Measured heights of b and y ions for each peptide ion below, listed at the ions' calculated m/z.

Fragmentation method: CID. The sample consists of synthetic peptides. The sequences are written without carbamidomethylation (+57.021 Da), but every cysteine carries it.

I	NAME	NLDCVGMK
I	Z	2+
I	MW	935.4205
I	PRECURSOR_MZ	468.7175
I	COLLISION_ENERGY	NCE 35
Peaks
147.113/13 [y1]
228.134/249 [b2]
278.153/16 [y2]
297.641/1 [y5^2]
335.175/67 [y3]
343.161/18 [b3]
355.154/6 [y6^2]
411.696/63 [y7^2]
434.243/18 [y4]
503.192/10 [b4]
594.274/79 [y5]
602.260/27 [b5]
659.282/14 [b6]
709.301/999 [y6]
790.322/25 [b7]
822.385/10 [y7]
$$$$

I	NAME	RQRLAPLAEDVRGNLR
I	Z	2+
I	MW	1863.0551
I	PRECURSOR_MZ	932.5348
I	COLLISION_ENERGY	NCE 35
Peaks
285.167/6 [b2]
402.246/12 [y3]
441.268/17 [b3]
453.785/12 [b8^2]
459.267/40 [y4]
518.307/4 [b9^2]
571.817/8 [y10^2]
615.369/15 [y5]
620.344/3 [y11^2]
625.354/10 [b11^2]
625.389/10 [b5]
703.405/22 [b12^2]
714.437/247 [y6]
722.442/5 [b6]
788.937/38 [b14^2]
790.455/67 [y14^2]
829.464/132 [y7]
835.526/23 [b7]
845.479/599 [b15^2]
854.484/999 [y15^2]
906.563/269 [b8]
958.506/12 [y8]
1029.544/6 [y9]
1035.606/189 [b9]
1150.633/143 [b10]
1239.680/14 [y11]
1249.701/7 [b11]
1310.718/12 [y12]
1405.802/33 [b12]
1423.802/18 [y13]
1462.824/5 [b13]
1576.867/17 [b14]
1689.951/10 [b15]
$$$$

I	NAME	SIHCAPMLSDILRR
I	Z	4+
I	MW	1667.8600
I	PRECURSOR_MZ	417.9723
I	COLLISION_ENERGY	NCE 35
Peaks
166.114/5 [y2^2]
175.119/361 [y1]
186.468/5 [y4^3]
201.123/24 [b2]
222.656/3 [y3^2]
249.610/12 [b4^2]
279.198/122 [y4^2]
285.129/171 [b5^2]
291.515/62 [y7^3]
331.220/9 [y2]
333.655/290 [b6^2]
335.195/6 [y8^3]
336.711/23 [y5^2]
338.182/24 [b3]
367.546/999 [y9^3]
380.227/345 [y6^2]
391.225/22 [y10^3]
399.175/426 [b7^2]
436.769/812 [y7^2]
444.569/32 [y11^3]
455.717/82 [b8^2]
490.255/181 [y12^3]
498.213/22 [b4]
499.233/23 [b9^2]
502.289/435 [y8^2]
550.816/728 [y9^2]
557.388/30 [y4]
569.250/779 [b5]
586.334/16 [y10^2]
613.289/7 [b11^2]
666.303/24 [b6]
666.350/24 [y11^2]
669.831/3 [b12^2]
672.415/5 [y5]
747.881/3 [b13^2]
759.447/1 [y6]
791.421/1 [y13^2]
797.343/39 [b7]
910.427/1 [b8]
$$$$

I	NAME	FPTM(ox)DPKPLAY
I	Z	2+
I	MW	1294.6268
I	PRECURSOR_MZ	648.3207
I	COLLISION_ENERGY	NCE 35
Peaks
182.081/4 [y1]
245.128/17 [b2]
253.118/31 [y2]
296.179/2 [y5^2]
346.176/43 [b3]
366.202/8 [y3]
402.219/4 [y7^2]
417.197/9 [b7^2]
463.255/248 [y4]
465.723/6 [b8^2]
475.736/12 [y8^2]
493.212/40 [b4]
522.265/96 [b9^2]
526.260/97 [y9^2]
557.784/387 [b10^2]
574.786/196 [y10^2]
591.350/28 [y5]
608.238/999 [b5]
688.403/966 [y6]
705.291/14 [b6]
803.430/43 [y7]
833.386/133 [b7]
930.439/6 [b8]
950.465/30 [y8]
1043.523/41 [b9]
1051.513/72 [y9]
1114.560/46 [b10]
1148.566/5 [y10]
$$$$

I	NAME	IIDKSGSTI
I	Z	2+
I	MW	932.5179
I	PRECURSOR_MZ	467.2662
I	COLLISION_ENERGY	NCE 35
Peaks
132.102/1 [y1]
227.175/311 [b2]
233.150/15 [y2]
279.168/1 [b5^2]
307.679/1 [b6^2]
320.182/5 [y3]
342.202/35 [b3]
351.195/1 [b7^2]
377.203/1 [y4]
401.719/30 [b8^2]
410.724/29 [y8^2]
464.235/1 [y5]
470.297/6 [b4]
557.329/7 [b5]
592.330/49 [y6]
614.351/12 [b6]
701.383/21 [b7]
707.357/999 [y7]
802.430/70 [b8]
820.441/92 [y8]
$$$$

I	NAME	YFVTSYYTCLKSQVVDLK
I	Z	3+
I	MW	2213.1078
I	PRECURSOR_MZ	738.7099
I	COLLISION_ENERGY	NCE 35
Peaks
260.197/20 [y2]
287.184/1 [y5^2]
311.139/158 [b2]
351.213/1 [y6^2]
375.224/6 [y3]
394.729/3 [y7^2]
410.207/49 [b3]
458.777/5 [y8^2]
474.292/4 [y4]
511.255/28 [b4]
515.319/2 [y9^2]
573.361/8 [y5]
595.334/18 [y10^2]
598.287/16 [b5]
645.858/37 [y11^2]
701.419/8 [y6]
713.839/8 [b11^2]
727.390/66 [y12^2]
757.355/2 [b12^2]
761.350/9 [b6]
788.451/28 [y7]
808.921/133 [y13^2]
821.385/4 [b13^2]
852.437/223 [y14^2]
902.961/614 [y15^2]
916.546/4 [y8]
920.453/4 [b15^2]
924.414/7 [b7]
952.495/999 [y16^2]
1025.461/3 [b8]
1026.030/69 [y17^2]
1029.630/1 [y9]
1034.508/2 [b17^2]
1185.492/1 [b9]
1189.661/1 [y10]
1290.709/1 [y11]
1298.576/3 [b10]
1426.671/1 [b11]
1513.703/1 [b12]
$$$$

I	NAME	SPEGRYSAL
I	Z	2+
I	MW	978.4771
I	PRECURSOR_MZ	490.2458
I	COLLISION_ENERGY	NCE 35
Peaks
185.092/180 [b2]
203.139/127 [y2]
264.132/2 [b5^2]
290.171/267 [y3]
305.171/5 [y5^2]
314.135/145 [b3]
333.682/5 [y6^2]
345.664/40 [b6^2]
371.156/39 [b4]
389.180/130 [b7^2]
398.203/195 [y7^2]
424.698/609 [b8^2]
446.730/999 [y8^2]
453.234/58 [y4]
527.257/74 [b5]
609.336/70 [y5]
666.357/509 [y6]
690.321/94 [b6]
777.353/302 [b7]
795.400/428 [y7]
848.390/307 [b8]
892.452/10 [y8]
$$$$